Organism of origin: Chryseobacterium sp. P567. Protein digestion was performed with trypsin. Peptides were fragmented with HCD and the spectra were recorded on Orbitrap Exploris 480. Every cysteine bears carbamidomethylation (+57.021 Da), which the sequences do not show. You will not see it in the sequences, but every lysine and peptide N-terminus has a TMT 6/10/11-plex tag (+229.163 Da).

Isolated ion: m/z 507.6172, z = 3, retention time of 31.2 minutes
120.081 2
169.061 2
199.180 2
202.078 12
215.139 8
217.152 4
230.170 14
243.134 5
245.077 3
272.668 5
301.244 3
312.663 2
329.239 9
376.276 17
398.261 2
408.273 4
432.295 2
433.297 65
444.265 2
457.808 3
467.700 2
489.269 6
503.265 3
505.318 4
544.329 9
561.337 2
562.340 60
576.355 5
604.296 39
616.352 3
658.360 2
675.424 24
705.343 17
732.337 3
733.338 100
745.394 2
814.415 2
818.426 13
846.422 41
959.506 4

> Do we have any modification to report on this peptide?
No, none.

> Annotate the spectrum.
y1 376.276
y2 433.297
y2++ 217.152
y3 562.340
y4 675.424
b1 329.239
b2 489.269
b3 604.296
b4 733.338
b5 846.422
b6 959.506
y3-H2O 544.329
y3-H2O++ 272.668
a1 301.244
a4 705.343
a5 818.426
internal EI-CO 215.139
internal EI 243.134
internal DE 245.077
whole tag 230.170

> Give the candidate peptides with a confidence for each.
VCDEILEGK - confident

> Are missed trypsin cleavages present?
No missed cleavages.